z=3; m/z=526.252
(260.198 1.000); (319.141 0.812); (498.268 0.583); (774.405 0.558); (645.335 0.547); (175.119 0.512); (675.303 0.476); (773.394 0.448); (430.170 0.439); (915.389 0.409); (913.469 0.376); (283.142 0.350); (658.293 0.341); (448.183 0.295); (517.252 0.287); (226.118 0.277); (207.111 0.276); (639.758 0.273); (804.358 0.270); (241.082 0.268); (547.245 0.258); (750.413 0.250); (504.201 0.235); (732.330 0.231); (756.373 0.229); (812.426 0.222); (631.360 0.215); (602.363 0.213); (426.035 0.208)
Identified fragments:
* 283.14 = PGQ internal
* 319.14 = y_2
* 430.17 = y_3-H2O
* 448.18 = y_3
* 498.27 = b_5
* 547.25 = y_4
* 645.34 = b_6
* 675.30 = y_5
* 756.37 = b_7-NH3
* 773.39 = b_7
* 804.36 = y_6
* 915.39 = y_7-NH3
Best match: KPGQSFQEQVEHY
Estimated confidence: 99%
Not ruled out: none found
Modifications: none | Theoretical neutral mass: 1575.7318 Da | Matched intensity: 47% | Cleavages seen: 7 of 12 | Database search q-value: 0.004 | Precursor neutral mass: 1575.734 Da

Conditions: Biological source: Mus musculus. Proteins were digested with trypsin. Recorded with HCD fragmentation (instrument: Orbitrap Exploris 480).